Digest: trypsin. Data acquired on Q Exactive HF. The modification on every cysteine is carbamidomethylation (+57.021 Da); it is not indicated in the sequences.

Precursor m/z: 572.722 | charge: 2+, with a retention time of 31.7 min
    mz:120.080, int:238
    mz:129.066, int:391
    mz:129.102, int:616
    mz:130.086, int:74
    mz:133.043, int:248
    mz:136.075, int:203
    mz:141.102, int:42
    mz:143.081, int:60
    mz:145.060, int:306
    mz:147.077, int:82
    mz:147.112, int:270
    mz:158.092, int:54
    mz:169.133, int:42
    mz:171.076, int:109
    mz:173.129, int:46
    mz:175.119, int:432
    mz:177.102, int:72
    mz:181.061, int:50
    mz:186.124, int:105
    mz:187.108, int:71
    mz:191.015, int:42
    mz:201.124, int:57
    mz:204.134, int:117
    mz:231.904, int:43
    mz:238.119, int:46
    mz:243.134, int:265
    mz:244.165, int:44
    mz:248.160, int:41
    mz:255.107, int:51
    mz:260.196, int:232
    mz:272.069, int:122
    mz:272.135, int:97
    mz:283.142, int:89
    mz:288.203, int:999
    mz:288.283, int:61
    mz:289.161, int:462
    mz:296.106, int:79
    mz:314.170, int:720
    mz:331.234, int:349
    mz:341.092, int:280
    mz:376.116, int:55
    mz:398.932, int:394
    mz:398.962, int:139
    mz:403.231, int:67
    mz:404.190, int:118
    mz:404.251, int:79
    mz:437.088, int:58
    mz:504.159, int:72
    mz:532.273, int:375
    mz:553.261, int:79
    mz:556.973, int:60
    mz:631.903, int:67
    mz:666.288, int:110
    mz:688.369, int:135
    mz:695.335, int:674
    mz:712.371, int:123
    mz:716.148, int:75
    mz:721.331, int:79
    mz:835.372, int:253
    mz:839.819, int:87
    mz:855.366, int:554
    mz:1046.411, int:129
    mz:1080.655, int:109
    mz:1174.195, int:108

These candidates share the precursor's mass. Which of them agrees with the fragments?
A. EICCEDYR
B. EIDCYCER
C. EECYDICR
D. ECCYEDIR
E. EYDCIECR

The answer is D, ECCYEDIR. Number of matched b and y ions: 2 for A, 2 for B, 1 for C, 6 for D and 1 for E.

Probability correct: 99%
What each peak is:
m/z 133.04: immonium C(cam)
m/z 136.08: immonium Y
m/z 158.09: y1-NH3
m/z 175.12: y1
m/z 272.07: b2-H2O
m/z 288.20: y2
m/z 403.23: y3
m/z 532.27: y4
m/z 695.34: y5
m/z 855.37: y6